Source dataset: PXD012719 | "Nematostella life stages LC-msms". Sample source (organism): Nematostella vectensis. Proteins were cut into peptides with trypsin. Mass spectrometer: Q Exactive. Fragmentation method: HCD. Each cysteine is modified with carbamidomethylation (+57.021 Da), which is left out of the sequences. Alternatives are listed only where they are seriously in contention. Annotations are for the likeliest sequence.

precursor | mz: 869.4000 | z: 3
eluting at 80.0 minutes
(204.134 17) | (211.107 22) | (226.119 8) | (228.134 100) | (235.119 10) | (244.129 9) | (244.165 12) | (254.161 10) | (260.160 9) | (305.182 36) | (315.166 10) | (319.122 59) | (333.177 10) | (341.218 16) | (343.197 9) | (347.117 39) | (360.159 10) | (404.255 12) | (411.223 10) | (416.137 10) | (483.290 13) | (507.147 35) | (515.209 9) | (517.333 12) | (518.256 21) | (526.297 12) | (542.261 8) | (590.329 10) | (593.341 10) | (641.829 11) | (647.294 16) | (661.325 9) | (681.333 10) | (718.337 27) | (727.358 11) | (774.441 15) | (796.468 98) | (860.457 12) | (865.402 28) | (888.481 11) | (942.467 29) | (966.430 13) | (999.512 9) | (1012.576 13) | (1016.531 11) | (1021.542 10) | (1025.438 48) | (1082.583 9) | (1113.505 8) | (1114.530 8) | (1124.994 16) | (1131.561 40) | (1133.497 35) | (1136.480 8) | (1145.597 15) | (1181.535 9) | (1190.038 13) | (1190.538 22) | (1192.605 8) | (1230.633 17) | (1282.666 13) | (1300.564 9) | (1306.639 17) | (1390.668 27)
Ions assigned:
204.134: y2
211.107: b2-NH3
228.134: b2
315.166: y3-H2O
333.177: y3
341.218: b3
518.256: y5
647.294: y6
681.333: internal PRPSQD
718.337: y7
727.358: b13^2
865.402: y8
1021.542: b9
1025.438: y9
1124.994: y20-NH3^2
1133.497: y20^2
1136.480: y10-NH3
1181.535: y21-NH3^2
1190.038: y21^2
1190.538: y21^2 13C
1192.605: b11
1300.564: y11
1306.639: b12
Top candidate: VQIPRPSQDNGNFQCFAENAEGK 90%
PTMs: only the fixed ones | Calculated mass: 2605.1979 Da | Mass error: -7.6 ppm | Explained intensity: 40% | Bond coverage: 13 of 22 | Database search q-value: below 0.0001 | Stretches of unproven order: V1-Q2, P4-D9, N10-G11, N19-A20, G22-K23